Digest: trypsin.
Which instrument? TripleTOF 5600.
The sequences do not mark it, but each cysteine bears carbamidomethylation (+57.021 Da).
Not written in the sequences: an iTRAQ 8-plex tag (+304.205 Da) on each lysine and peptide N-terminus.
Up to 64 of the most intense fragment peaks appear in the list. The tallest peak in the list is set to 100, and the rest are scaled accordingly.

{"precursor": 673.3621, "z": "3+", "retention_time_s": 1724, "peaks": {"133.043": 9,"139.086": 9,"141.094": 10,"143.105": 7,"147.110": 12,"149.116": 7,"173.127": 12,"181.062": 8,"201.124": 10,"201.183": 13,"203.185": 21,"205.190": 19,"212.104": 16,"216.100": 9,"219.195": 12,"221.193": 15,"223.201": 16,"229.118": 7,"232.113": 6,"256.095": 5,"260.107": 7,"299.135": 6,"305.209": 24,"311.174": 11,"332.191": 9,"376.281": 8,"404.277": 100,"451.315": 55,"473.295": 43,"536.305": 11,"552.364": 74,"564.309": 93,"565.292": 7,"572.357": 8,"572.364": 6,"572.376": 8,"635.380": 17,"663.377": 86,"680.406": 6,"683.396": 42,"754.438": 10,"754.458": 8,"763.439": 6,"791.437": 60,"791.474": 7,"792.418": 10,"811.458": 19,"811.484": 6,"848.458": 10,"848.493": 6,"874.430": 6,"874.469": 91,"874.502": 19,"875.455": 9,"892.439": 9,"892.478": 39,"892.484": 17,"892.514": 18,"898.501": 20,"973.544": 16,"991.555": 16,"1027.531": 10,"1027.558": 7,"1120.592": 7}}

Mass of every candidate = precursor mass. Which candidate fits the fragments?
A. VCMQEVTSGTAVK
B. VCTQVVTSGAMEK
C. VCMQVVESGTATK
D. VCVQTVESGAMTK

D, peptide VCVQTVESGAMTK. b and y ions that find a matching peak: 3 for A, 6 for B, 4 for C and 14 for D.

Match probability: 0.99
Assignments: 404.28 (b1), 564.31 (b2), 874.47 (b5-H2O), 663.38 (b3), 552.36 (y2), 791.44 (b4), 451.32 (y1), 683.40 (y3), 305.21 (whole tag), 898.50 (y6), 811.46 (y5), 635.38 (a3), 892.48 (b5), 991.56 (b6), 973.54 (b6-H2O), 173.13 (int. TV-CO), 201.12 (int. TV), 1027.53 (y7), 754.44 (y4), 133.04 (C(cam) immonium), 875.46 (b5-NH3), 376.28 (a1), 229.12 (int. VE), 1120.59 (b7), 260.11 (int. CV), 763.44 (a4)